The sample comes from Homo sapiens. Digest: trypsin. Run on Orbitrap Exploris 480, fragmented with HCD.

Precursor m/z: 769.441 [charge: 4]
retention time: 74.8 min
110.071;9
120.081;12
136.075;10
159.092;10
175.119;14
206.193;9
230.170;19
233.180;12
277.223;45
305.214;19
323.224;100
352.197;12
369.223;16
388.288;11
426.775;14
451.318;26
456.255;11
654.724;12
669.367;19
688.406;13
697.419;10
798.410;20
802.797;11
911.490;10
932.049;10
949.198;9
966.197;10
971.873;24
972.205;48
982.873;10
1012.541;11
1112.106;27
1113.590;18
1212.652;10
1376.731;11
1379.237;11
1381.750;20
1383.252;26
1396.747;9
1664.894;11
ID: [TMTpro]-K[TMTpro]DTLTSRPAQGVVTTLENVSPPR (99%)
Modifications: a TMTpro tag on the N-terminus and a TMTpro tag on K1
Bonds covered: 11 of 22
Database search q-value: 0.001
From protein: Fibronectin (FN1, P02751)
Residues: 1887-1909
Species: Homo sapiens
Measured neutral mass: 3073.735 Da
Cleavage: one end was not made by the enzyme
Order taken from the database: K1-D2, T3-R7, P8-V12, N18-V19
Identified fragments: 175.119 (y1); 305.214 (whole tag); 352.197 (y3-17); 369.223 (y3); 426.775 (b2^2); 456.255 (y4); 654.724 (b13^3); 669.367 (y6); 688.406 (b14^3); 697.419 (b7-17^2); 798.410 (y7); 802.797 (b17^3); 911.490 (y8); 932.049 (b12^2); 1012.541 (y9); 1112.106 (y21^2); 1113.590 (y10); 1212.652 (y11); 1664.894 (y16)